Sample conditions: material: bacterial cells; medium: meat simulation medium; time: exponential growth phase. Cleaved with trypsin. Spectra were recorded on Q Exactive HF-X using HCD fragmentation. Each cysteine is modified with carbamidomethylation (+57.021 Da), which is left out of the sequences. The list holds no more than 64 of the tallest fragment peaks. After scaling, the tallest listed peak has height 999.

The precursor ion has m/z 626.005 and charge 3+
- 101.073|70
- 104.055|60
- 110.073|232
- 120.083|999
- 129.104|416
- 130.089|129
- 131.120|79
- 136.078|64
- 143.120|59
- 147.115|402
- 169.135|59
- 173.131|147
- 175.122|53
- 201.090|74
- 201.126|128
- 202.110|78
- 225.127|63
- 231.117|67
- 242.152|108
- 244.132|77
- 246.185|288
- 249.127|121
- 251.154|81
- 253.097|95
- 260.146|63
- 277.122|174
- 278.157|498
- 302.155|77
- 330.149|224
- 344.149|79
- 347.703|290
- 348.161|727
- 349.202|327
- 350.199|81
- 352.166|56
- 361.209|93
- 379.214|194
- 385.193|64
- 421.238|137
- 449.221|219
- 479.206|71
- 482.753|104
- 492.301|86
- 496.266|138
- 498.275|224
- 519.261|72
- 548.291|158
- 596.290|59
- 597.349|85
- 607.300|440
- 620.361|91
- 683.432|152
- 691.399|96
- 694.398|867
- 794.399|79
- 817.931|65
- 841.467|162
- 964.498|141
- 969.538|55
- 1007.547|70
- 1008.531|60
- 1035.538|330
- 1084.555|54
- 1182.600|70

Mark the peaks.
{"y_1 +K": 147.115, "y_2 +V": 246.185, "y_4 +HD": 498.275, "y_5 +V": 597.349, "y_6 +P": 694.398, "y_6^2": 347.703, "y_7 +F": 841.467, "y_7^2": 421.238, "y_9 +GA": 969.538, "y_10 +D": 1084.555, "y_15^2": 817.931, "b_2 +LQ": 242.152, "b_3 +H": 379.214, "b_4 +L": 492.301, "b_5 +Q": 620.361, "b_6 +A": 691.399, "b_9 +TDG": 964.498, "b_9^2": 482.753, "b_10 +A": 1035.538, "b_11 +F": 1182.600, "y_1-H2O": 129.104, "y_1-NH3": 130.089, "b_2-NH3": 225.127, "a_10": 1007.547, "internal-HL": 251.154, "internal-HD": 253.097, "internal-VHD": 352.166, "internal-PVHD": 449.221, "internal-PVHDV": 548.291, "imm Q": 101.073, "imm H": 110.073, "imm F": 120.083}

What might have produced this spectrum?
LQHLQATDGAFPVHDVK
Confidence: 0.99

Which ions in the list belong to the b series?
b2, b3, b4, b5, b6, b9, b10 and b11.

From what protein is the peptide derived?
Gamma-glutamyl-gamma-aminobutyrate hydrolase (BTBSAS_10167, A0A1D2KN93, Brochothrix thermosphacta), residues 139 to 155.